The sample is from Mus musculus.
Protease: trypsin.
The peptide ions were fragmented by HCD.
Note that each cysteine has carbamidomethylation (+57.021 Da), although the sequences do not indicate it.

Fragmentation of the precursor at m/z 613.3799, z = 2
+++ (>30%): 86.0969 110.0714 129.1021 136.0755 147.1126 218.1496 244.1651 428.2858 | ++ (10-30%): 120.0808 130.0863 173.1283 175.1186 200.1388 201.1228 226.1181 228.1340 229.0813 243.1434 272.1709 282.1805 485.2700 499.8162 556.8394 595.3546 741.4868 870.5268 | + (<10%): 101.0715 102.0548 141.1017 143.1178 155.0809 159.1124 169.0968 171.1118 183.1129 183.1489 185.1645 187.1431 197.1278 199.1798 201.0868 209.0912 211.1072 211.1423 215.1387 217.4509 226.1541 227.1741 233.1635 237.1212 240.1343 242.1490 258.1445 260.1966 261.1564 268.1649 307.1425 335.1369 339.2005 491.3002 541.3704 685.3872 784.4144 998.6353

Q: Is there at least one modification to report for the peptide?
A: Nope.

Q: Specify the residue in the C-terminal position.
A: Residue: lysine (K).

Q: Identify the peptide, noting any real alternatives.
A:
- INKESLLPIAK, 99%

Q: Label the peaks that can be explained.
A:
129.1021: y1-H2O
86.0969: Imm-L/I
428.2858: y4
147.1126: y1
218.1496: y2
870.5268: y8
741.4868: y7
130.0863: y1-NH3
499.8162: y9++
228.1340: b2
243.1434: internal-NK
556.8394: y10++
200.1388: a2
201.1228: y2-NH3
485.2700: b4
282.1805: internal-PIA
541.3704: y5
211.1423: internal-LP
183.1489: internal-LP-CO
240.1343: internal-KE-H2O
199.1798: internal-LL-CO
258.1445: internal-KE
685.3872: b6
102.0548: Imm-E
227.1741: internal-LL
211.1072: b2-NH3
339.2005: b3-NH3
491.3002: y9-NH3++

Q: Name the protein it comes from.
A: UTP--glucose-1-phosphate uridylyltransferase (Ugp2, Q91ZJ5), residues 196 to 206.

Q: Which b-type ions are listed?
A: b2, b4 and b6.

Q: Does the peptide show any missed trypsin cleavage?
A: The peptide has 1, after K3.

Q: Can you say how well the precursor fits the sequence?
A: theoretical_mz=613.3794; error=+0.9 ppm.